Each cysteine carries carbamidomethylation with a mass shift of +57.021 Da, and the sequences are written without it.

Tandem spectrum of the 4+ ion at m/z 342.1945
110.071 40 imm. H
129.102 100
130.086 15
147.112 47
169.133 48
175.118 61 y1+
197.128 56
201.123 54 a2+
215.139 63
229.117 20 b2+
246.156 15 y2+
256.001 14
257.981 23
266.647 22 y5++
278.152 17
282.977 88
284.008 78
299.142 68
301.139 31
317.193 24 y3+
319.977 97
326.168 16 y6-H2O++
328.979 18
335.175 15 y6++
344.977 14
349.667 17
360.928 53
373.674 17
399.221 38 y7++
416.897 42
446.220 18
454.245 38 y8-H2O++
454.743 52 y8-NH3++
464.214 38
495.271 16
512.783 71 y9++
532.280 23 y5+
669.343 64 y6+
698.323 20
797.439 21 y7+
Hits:
1. VEIVQKHNTAAR - 99%
PTMs: none; Chemical formula: C58H100N20O18; Calculated monoisotopic mass: 1364.7524 Da; Explained intensity: 36%; Backbone bonds with an ion: 8 of 11; Protein: Transformation/transcription domain-associated protein (TRRAP, Q9Y4A5); Residues: 3503-3514; Organism: Homo sapiens; Measured neutral mass: 1364.749 Da; Order taken from the database: V1-E2, V4-Q5, N8-T9

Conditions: Sample species: Homo sapiens. The peptides come from proteins digested with trypsin. The fragmentation method was HCD.